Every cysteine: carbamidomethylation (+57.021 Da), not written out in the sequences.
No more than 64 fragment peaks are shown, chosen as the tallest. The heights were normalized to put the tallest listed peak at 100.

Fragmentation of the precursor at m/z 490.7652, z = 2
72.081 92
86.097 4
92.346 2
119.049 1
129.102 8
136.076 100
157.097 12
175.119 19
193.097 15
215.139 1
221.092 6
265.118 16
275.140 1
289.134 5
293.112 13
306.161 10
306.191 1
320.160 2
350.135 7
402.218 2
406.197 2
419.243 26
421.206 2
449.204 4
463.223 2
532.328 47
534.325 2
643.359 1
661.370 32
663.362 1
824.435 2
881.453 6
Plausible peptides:
1. VGYEIIMR (prob. 0.99)
Modifications: none | Chemical formula: C44H73N11O12S | Precursor error: -0.2 ppm | Share of listed intensity explained: 98% | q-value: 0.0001 | Protein match: Chaperonin GroEL (groEL, P42383) | Location: 435-442
Peak annotations: [(72.08, "imm(V)"), (86.10, "imm(L/I)"), (129.10, "a2"), (136.08, "imm(Y)"), (157.10, "b2"), (175.12, "y1"), (193.10, "int(GY-CO)"), (221.09, "int(GY)"), (265.12, "int(YE-CO)"), (289.13, "y2-NH3"), (293.11, "int(YE)"), (306.16, "y2"), (320.16, "b3"), (350.14, "int(GYE)"), (402.22, "y3-NH3"), (406.20, "int(YEI)"), (419.24, "y3"), (421.21, "a4"), (449.20, "b4"), (463.22, "int(GYEI)"), (532.33, "y4"), (643.36, "y5-H2O"), (661.37, "y5"), (824.44, "y6"), (881.45, "y7")]

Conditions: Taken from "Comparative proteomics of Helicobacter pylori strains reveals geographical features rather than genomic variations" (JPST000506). Experimental condition: organism: Helicobacter pylori. Protein cleavage by trypsin.